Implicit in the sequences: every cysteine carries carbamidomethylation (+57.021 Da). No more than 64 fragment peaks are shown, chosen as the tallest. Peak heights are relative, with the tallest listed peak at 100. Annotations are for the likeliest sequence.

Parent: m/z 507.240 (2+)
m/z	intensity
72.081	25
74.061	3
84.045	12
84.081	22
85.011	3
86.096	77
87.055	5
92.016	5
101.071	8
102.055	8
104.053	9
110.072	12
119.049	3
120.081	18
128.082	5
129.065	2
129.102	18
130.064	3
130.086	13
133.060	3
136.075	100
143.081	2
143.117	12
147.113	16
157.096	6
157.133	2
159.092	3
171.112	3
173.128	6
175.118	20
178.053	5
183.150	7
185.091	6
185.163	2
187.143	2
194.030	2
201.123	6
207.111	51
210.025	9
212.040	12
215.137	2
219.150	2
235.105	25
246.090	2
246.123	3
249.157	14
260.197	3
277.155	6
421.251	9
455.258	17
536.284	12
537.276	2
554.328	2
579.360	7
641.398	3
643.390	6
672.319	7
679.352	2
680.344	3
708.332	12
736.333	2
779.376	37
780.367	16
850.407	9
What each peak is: 175.12 [y1] | 421.25 [y3] | 536.28 [y4] | 708.33 [y6] | 779.38 [y7] | 850.41 [y8] | 235.11 [b2] | 207.11 [a2] | 101.07 [int AG-CO] | 129.07 [int AG] | 143.08 [int AA] | 72.08 [imm V] | 120.08 [imm F] | 136.08 [imm Y]
Leading candidate: YAAGDDFVR (prob. 90%)
Molecular formula: C45H64N12O15
Bond coverage: 6 of 8
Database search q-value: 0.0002
From protein: Peflin (PEF1, P53238)
Position in protein: 8-16
Observed mass: 1012.465 Da

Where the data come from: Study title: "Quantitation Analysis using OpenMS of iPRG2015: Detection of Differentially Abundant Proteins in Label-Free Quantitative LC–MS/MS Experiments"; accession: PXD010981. Taxonomy: Saccharomyces cerevisiae. The proteins underwent trypsin digestion. Mass spectrometer Q Exactive, fragmentation HCD.